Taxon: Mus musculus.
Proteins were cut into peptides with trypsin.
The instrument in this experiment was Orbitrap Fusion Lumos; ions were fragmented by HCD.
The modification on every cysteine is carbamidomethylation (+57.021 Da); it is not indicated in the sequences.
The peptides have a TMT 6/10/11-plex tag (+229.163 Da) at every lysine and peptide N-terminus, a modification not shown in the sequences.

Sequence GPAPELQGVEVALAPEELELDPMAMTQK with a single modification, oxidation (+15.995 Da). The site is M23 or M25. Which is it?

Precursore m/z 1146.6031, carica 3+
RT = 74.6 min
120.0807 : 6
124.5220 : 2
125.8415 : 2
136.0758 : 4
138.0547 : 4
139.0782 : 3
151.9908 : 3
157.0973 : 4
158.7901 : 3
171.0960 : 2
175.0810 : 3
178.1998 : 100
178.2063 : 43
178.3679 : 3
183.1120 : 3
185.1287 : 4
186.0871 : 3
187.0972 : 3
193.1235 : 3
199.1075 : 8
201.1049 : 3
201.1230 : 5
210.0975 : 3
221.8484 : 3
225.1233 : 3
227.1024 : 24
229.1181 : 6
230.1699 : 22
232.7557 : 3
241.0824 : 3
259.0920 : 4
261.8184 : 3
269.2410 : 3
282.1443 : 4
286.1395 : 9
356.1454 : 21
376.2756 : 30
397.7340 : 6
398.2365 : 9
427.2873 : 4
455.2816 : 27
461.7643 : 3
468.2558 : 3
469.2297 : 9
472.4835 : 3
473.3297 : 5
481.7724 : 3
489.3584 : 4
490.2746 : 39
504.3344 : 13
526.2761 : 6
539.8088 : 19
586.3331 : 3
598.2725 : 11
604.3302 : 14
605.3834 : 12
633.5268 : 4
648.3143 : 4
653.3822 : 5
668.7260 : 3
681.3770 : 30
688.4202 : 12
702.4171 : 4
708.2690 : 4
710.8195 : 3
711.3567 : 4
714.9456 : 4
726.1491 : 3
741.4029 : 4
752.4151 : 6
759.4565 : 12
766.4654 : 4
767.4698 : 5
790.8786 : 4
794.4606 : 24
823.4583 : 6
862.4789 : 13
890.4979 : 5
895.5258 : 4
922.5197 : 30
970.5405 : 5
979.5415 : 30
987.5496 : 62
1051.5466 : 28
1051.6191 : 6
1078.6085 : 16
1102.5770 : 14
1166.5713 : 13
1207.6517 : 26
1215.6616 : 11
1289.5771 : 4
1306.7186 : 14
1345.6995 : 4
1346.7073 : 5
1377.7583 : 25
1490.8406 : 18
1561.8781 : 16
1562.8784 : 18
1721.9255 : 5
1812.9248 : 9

ion(s): y4 at 752.4151 and y5 at 823.4583 | fits: M25 | does not fit: M23. site: M25 | peptide: GPAPELQGVEVALAPEELELDPMAM[Oxidation]TQK.

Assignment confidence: 99%
Fragment matches: 376.2756 (y1), 504.3344 (y2), 605.3834 (y3), 752.4151 (y4), 823.4583 (y5), 1051.5466 (y7), 526.2761 (y7(2+)), 1166.5713 (y8), 455.2816 (b3), 681.3770 (b5), 794.4606 (b6), 922.5197 (b7), 979.5415 (b8), 1078.6085 (b9), 1207.6517 (b10), 1306.7186 (b11), 1377.7583 (b12), 1490.8406 (b13), 1561.8781 (b14), 688.4202 (y4-CH4SO), 759.4565 (y5-CH4SO), 890.4979 (y6-CH4SO), 987.5496 (y7-CH4SO), 1102.5770 (y8-CH4SO), 1215.6616 (y9-CH4SO), 1812.9248 (y14-CH4SO), 427.2873 (a3), 653.3822 (a5), 766.4654 (a6), 286.1395 (int GVE), 356.1454 (int PEE), 398.2365 (int LQGV), 469.2297 (int PEEL), 598.2725 (int PEELE), 711.3567 (int PEELEL), 230.1699 (tag ion), 1562.8784 (b14 isotope)